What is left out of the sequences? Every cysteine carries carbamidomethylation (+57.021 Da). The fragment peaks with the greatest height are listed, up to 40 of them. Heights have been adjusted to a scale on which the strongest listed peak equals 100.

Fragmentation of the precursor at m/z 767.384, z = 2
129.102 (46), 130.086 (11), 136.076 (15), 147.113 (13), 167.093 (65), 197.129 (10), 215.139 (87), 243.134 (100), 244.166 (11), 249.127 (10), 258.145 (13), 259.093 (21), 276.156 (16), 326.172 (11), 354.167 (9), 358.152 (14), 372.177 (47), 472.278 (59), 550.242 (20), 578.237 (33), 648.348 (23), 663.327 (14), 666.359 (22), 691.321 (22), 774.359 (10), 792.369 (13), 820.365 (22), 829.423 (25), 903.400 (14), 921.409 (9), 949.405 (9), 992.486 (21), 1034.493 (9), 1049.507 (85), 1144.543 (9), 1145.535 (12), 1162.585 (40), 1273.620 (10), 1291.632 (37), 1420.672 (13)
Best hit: no confident match
Observed mass: 1532.753 Da

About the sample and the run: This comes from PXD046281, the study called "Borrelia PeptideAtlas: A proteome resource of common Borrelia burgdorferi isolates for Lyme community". Species: Borreliella burgdorferi. Recorded for this sample: run type: fraction series; strain: B31-5A4; extract: total proteome, high pH reversed-phase fractionation; fraction: fraction 9.